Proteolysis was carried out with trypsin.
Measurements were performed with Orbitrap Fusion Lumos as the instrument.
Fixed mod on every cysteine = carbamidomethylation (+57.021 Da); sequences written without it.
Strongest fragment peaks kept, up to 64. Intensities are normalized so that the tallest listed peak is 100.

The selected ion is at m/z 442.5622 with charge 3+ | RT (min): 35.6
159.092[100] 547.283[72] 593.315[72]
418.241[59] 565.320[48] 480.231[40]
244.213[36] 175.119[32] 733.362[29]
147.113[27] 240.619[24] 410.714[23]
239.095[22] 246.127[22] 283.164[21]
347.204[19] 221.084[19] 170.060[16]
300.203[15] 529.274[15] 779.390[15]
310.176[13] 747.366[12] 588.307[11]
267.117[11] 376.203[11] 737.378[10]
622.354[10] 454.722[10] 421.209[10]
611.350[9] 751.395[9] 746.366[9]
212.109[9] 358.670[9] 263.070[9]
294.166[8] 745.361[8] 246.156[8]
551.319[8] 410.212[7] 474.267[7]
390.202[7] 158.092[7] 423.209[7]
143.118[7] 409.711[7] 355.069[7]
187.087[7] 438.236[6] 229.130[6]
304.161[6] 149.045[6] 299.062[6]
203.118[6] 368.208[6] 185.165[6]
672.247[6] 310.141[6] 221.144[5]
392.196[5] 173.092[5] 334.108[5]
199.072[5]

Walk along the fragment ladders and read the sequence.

Precursor neutral mass is 1324.665 Da (m/z 442.5622, charge state 3+).

y ladder, starting at 19.018 for water plus a proton, read from the C-terminus:
y1 175.119: +156.101 = R
y2 246.156: +71.037 = A
y3 347.204: +101.048 = T
y4 418.241: +71.037 = A
y5 547.283: +129.042 = E
y6 733.362: +186.079 = W
Spacing between the final y ion and MH+: 592.31 = an open gap

b series, read from the N-terminus, beginning at a proton (1.007):
b2 294.166: +293.159 = a gap, perhaps H + R
b3 423.209: +129.043 = E
b4 480.231: +57.022 = G
b5 593.315: +113.084 = L/I
b6 779.390: +186.075 = W

Sequence with mass gaps: [293.159]EGLWEATAR. Mass does not tell L from I, so L stands for either.

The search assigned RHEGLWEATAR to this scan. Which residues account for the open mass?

- RH: calculated 293.160, observed 293.159
Peptide mass: 1324.664 Da (calculated).

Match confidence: 99%
What each peak is:
159.09	imm. W
547.28	y5
593.32	b5
418.24	y4
565.32	a5
480.23	b4
175.12	y1
733.36	y6
240.62	b4^2+
347.20	y3
529.27	y5-H2O
779.39	b6
454.72	b7^2+
751.40	a6
212.11	b3^2+
358.67	y6-NH3^2+
294.17	b2
246.16	y2
390.20	b6^2+
158.09	y1-NH3
423.21	b3
229.13	y2-NH3
173.09	AT internal
Looks chimeric with: M(ox)DAIQYK, charge 2, m/z 442.71; its peaks: y1 147.11, b2 263.07, y2 310.18, b3 334.11, y3 438.24, y4 551.32, y5 622.35, y6 737.38